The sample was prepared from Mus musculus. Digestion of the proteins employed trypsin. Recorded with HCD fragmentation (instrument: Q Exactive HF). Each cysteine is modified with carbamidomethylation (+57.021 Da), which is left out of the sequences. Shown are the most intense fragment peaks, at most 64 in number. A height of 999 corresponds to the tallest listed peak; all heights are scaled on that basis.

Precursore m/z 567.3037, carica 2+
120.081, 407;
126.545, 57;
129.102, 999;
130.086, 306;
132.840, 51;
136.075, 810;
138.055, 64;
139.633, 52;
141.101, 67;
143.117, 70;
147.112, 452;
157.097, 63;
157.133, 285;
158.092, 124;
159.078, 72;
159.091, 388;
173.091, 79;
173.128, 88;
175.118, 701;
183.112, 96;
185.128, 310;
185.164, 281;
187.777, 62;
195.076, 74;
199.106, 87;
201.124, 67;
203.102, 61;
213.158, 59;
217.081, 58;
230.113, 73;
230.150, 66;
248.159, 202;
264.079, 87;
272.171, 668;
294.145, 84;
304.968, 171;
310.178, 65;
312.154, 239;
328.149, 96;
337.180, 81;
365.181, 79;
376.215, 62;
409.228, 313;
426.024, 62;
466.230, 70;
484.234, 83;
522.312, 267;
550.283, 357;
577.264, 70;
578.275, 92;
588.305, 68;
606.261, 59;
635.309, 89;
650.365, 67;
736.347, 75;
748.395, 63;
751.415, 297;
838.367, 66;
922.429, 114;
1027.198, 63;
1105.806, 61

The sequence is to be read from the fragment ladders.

The neutral mass calculated from the precursor m/z 567.3037 and charge 2+ is 1132.593 Da.

The y series is read from the C-terminus and starts from water plus a proton (19.018):
y1 175.118: +156.100 = R
y2 272.171: +97.053 = P
y3 409.228: +137.057 = H
y4 522.312: +113.084 = L/I
y5 650.365: +128.053 = Q
y6 751.415: +101.050 = T
Interval from the last y ion to the full peptide (MH+): 382.19 = residues left unassigned

b series, reading in from the N-terminus, initial value a proton (1.007):
b? 312.154: +311.147 = residues left unassigned
b? 484.234: +172.080 = a gap that may be A + T (this step gives no order)

Across the two ladders, b 312.154 to the complement of y 751.415: 71.04 = A

What the steps support is <311.147>ATQLHPR; they leave the rest open. Mass does not tell L from I, so L stands for either.

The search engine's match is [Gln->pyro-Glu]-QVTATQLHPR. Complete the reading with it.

The gap of 311.147 is [Gln->pyro-Glu]-QVT, calculated 311.148.
Its calculated mass is 1132.599 Da, and the precursor gives 1132.593.

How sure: very high
Interpreted peaks:
158.092	y1-NH3
175.118	y1
183.112	a2
272.171	y2
294.145	b3-H2O
312.154	b3
365.181	b4-H2O
376.215	y6 2+
409.228	y3
466.230	b5-H2O
484.234	b5
522.312	y4
650.365	y5
751.415	y6